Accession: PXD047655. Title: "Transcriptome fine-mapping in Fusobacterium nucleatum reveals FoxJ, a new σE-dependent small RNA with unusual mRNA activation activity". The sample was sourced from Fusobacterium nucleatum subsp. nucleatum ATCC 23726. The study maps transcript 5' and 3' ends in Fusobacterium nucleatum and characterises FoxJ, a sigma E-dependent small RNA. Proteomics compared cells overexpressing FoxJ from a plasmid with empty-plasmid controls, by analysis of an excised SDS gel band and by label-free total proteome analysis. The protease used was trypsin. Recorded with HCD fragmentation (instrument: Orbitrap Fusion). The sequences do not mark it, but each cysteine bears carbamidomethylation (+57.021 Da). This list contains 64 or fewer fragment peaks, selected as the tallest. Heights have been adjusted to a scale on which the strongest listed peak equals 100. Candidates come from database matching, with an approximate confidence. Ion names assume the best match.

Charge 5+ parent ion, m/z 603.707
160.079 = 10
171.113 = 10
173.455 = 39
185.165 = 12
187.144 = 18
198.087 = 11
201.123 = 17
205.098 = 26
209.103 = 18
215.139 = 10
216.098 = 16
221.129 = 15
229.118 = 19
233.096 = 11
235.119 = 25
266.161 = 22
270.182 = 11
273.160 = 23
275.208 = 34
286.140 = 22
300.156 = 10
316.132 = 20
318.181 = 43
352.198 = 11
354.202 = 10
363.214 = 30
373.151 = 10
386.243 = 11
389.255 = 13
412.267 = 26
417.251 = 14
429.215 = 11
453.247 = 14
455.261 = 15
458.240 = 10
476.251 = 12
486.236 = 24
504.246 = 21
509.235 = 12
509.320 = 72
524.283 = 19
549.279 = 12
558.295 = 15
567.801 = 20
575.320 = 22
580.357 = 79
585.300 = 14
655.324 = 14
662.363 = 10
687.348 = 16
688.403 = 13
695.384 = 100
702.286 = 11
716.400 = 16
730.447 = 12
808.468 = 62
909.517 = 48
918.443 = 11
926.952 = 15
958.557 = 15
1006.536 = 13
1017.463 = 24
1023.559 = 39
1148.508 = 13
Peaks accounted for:
695.384: y6
580.357: y5
509.320: y4
808.468: y7
909.517: y8
318.181: b3
1023.559: y9
275.208: y2
363.214: internal PHK
205.098: b2
412.267: y3
235.119: internal PH
286.140: internal VEG
266.161: internal HK
567.801: y10-17(2+)
229.118: internal VE
187.144: internal TI-28
209.103: internal HA
201.123: internal VE-28
716.400: b7
216.098: internal TN
455.261: y8(2+)
926.952: y16(2+)
453.247: internal TTIH
585.300: b6-18
417.251: b4
1006.536: y9-17
688.403: a7
389.255: a4
198.087: internal TN-18
918.443: y16-17(2+)
233.096: internal MT
352.198: internal TIH
270.182: internal GIV
215.139: internal TI
171.113: internal GI
300.156: internal EGL
Call: FGIVEGLMTTIHAYTNDQNTLDAPHKK - 0.99
Modified residues: none
Molecular formula: C133H208N36O42S
Calculated monoisotopic mass: 3013.4968 Da
Matched intensity: 69%
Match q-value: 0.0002
Protein match: Glyceraldehyde-3-phosphate dehydrogenase (gap, D5RAR0)
Location: 167-193
Protein's organism: Fusobacterium nucleatum
Precursor neutral mass: 3013.499 Da